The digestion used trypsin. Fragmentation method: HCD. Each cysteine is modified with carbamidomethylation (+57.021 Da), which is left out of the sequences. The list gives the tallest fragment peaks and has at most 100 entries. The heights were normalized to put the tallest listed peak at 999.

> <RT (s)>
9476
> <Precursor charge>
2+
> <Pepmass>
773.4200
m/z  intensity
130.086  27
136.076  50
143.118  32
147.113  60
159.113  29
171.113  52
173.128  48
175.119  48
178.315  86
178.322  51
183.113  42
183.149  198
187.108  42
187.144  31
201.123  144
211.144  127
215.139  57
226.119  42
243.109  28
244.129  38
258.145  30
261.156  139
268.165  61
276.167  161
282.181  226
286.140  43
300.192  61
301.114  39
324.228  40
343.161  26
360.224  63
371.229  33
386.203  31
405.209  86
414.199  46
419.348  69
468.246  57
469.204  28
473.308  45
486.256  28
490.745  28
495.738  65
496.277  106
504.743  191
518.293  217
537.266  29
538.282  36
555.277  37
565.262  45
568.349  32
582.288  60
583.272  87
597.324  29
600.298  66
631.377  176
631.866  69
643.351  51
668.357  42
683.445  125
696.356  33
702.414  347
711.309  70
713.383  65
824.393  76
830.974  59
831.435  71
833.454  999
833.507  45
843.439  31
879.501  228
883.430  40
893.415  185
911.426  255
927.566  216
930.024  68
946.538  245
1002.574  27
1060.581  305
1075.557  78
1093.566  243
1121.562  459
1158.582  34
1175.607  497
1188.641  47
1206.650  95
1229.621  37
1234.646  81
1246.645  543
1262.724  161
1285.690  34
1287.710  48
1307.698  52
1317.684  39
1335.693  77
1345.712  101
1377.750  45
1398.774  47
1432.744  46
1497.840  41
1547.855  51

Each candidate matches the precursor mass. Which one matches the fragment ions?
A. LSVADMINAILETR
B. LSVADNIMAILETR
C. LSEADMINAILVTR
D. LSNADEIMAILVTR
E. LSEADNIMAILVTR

B. Matched b and y ions stand at 15 for A, 19 for B, 5 for C, 6 for D and 5 for E.

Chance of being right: 99%
Peak labels: y1 at 175.119 | y2 at 276.167 | y3 at 405.209 | y4 at 518.293 | y5 at 631.377 | y6 at 702.414 | y7 at 833.454 | y8 at 946.538 | y9 at 1060.581 | y10 at 1175.607 | y11 at 1246.645 | y12 at 1345.712 | y13 at 1432.744 | b2 at 201.123 | b3 at 300.192 | b4 at 371.229 | b5 at 486.256 | b6 at 600.298 | b7 at 713.383 | y10-NH3 at 1158.582 | y11-NH3 at 1229.621 | b2-H2O at 183.113 | b3-H2O at 282.181 | b5-H2O at 468.246 | b6-H2O at 582.288 | b6-NH3 at 583.272 | b7-NH3 at 696.356 | a2 at 173.128 | internal VA-CO at 143.118 | internal SV-CO at 159.113 | internal VA at 171.113 | internal SV at 187.108 | internal SVA at 258.145 | internal VAD at 286.140 | internal ADN at 301.114 | internal DNI at 343.161 | internal ADNI at 414.199
Likely also present: YFRDEISPIITPIGLDPTHPFPLLVNK/4 at m/z 773.93, with y1 at 147.113 | y2 at 261.156 | y3 at 360.224 | y4 at 473.308 | y6 at 683.445 | b5 at 711.309 | b6 at 824.393 | b7 at 911.426 | y8 at 927.566 | b9 at 1121.562 | b10 at 1234.646 | y11 at 1262.724 | b11 at 1335.693 | y12 at 1377.750 | y14 at 1547.855